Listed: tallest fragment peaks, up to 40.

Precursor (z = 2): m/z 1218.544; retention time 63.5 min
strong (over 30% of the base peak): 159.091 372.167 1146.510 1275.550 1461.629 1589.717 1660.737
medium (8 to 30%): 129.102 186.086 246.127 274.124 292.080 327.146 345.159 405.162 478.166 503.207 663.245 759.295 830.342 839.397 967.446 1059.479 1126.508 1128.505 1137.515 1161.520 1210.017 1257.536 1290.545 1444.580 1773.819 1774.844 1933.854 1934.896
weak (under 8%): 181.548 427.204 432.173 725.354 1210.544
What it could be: {"ANWMC(+57.02)LAKWESGYNTRATNY": 0.99}
Elemental formula: C107H154N30O32S2
Calculated monoisotopic mass: 2435.0787 Da
Bonds covered: 12 of 19
Species: Homo sapiens
Observed mass: 2435.073 Da
Residues the ladder does not order: A1-N2, G12-Y13, T15-Y20
Fragment ions: [(159.091, "imm W"), (186.086, "b_2+"), (345.159, "internal C(+57.02)LA"), (372.167, "b_3+"), (405.162, "internal MC(+57.02)L"), (503.207, "b_4+"), (663.245, "b_5+"), (725.354, "y_6+"), (759.295, "b_6-NH3+"), (830.342, "b_7-NH3+"), (839.397, "y_7+"), (967.446, "y_16++"), (1059.479, "y_9+"), (1128.505, "y_10-H2O+"), (1146.510, "y_10+"), (1161.520, "b_9+"), (1210.017, "p-NH3++"), (1257.536, "y_11-H2O+"), (1275.550, "y_11+"), (1290.545, "b_10+"), (1444.580, "y_12-NH3+"), (1461.629, "y_12+"), (1589.717, "y_13+"), (1660.737, "y_14+"), (1773.819, "y_15+"), (1933.854, "y_16+")]

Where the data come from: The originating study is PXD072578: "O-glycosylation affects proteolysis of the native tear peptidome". Origin (species): Homo sapiens. Sample conditions: material: tear fluid; extract: endogenous peptides (10 kDa filtrate). Was there a digestion step? No, the peptides were measured without protease treatment. Instrument and fragmentation method: Orbitrap Eclipse, HCD.